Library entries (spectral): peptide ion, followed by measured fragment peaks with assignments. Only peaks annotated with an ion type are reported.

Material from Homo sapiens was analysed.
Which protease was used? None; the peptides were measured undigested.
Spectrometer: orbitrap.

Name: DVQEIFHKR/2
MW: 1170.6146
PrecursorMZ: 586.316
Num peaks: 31
84.045 9 immonium E-H2O
86.097 7 immonium L/I
101.072 26 immonium Q
110.072 12 immonium H
120.082 4 immonium F
175.119 25 y1
187.108 73 a2
215.103 23 b2
228.135 2 int. VQ
230.116 2 int. QE-CO
240.097 3 int. QE-H2O
258.109 14 int. QE
266.162 4 int. HK
294.177 2 y4++
303.214 14 y2
343.162 14 b3
350.717 2 y5++
371.192 1 int. QEI
406.230 1 y6-H2O++
440.274 19 y3
470.263 25 y7-H2O++
472.201 19 b4
700.425 45 y5
811.462 5 y6-H2O
829.472 72 y6
939.510 2 y7-H2O
940.501 92 y7-NH3
957.525 81 y7
997.511 2 b8
1056.605 12 y8
1171.625 100 precursor
Chance of being right: 0.99

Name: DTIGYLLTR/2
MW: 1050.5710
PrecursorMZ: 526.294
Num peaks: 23
74.061 1 immonium T
86.097 54 immonium L/I
136.076 7 immonium Y
143.119 1 int. IG-CO
171.113 3 int. IG
175.119 7 y1
187.144 3 int. TI-CO
189.088 16 a2
199.072 6 b2-H2O
215.139 1 int. TI
217.082 16 b2
259.140 1 y2-NH3
276.166 5 y2
312.155 9 b3-H2O
334.175 3 int. IGY
372.227 1 y3-NH3
387.189 1 b4
389.251 9 y3
447.259 1 int. IGYL
502.335 15 y4
665.399 20 y5
722.420 100 y6
835.505 26 y7
Chance of being right: 0.99

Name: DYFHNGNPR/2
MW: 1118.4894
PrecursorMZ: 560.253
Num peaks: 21
110.072 30 immonium H
112.088 2 immonium R-NH3
120.081 21 immonium F
136.076 10 immonium Y
158.092 2 y1-NH3
175.120 11 y1
251.103 33 a2
255.146 6 y2-NH3
257.140 4 int. FH-CO
272.172 7 y2
279.098 14 b2
285.135 7 int. FH
339.159 1 y6-NH3++
443.237 18 y4
535.230 3 a4
540.250 4 y5-NH3
557.280 51 y5
563.226 2 b4
694.339 100 y6
841.408 39 y7
1004.466 6 y8
Chance of being right: 0.99